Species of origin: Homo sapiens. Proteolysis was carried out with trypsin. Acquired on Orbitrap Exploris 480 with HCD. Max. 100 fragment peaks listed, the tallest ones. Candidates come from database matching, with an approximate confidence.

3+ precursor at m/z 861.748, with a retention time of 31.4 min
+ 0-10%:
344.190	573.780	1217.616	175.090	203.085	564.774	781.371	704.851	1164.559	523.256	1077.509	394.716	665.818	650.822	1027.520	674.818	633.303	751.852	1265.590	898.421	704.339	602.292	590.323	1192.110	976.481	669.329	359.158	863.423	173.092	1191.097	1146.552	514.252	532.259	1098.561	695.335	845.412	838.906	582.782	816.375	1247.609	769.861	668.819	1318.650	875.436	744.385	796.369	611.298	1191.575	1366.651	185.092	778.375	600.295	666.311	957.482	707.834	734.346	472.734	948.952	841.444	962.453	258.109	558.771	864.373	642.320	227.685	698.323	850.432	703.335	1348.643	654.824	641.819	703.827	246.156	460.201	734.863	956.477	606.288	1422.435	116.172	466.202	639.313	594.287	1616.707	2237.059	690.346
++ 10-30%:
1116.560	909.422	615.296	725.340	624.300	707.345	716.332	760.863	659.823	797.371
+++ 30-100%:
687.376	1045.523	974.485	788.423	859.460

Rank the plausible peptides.
MAPGSSHLGAPASTTTAADATPSGSLAR (prob. 99%)

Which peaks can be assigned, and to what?
687.376 is y7, 1045.523 is y11, 974.485 is y10, 788.423 is y8, 859.460 is y9, 1116.560 is y12, 909.422 is b10, 725.340 is b16-H2O^2+, 624.300 is b14-H2O^2+, 760.863 is b17-H2O^2+, 659.823 is y14^2+, 344.190 is y7^2+, 573.780 is b13-H2O^2+, 1217.616 is y13, 175.090 is a2, 203.085 is b2, 781.371 is b8, 1164.559 is b13, 1077.509 is b12, 394.716 is y8^2+, 650.822 is y14-H2O^2+, 1027.520 is y11-H2O, 674.818 is b15-H2O^2+, 633.303 is b14^2+, 1265.590 is b14, 898.421 is b20^2+, 590.323 is y6, 359.158 is internal TAAD, 173.092 is internal TA, 1191.097 is y26^2+, 1146.552 is b13-H2O, 514.252 is y11-H2O^2+, 1098.561 is y12-H2O, 582.782 is b13^2+, 769.861 is b17^2+, 1318.650 is y14, 796.369 is b18-H2O^2+, 1366.651 is b15, 185.092 is internal PS, 600.295 is y13-H2O^2+, 734.346 is b16^2+, 948.952 is b21^2+, 841.444 is y9-H2O, 258.109 is internal AAD, 1348.643 is b15-H2O, 246.156 is y2, 956.477 is y10-H2O, 466.202 is internal PGSSH

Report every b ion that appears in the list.
b2, b8, b10, b12, b13, b14, b15, b16, b17, b20 and b21.

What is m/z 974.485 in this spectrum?
mz=974.485; ion=y10; description=the last 10 residues (DATPSGSLAR), charge 1+

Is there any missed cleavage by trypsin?
None were missed.

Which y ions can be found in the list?
y2, y6, y7, y8, y9, y10, y11, y12, y13, y14 and y26.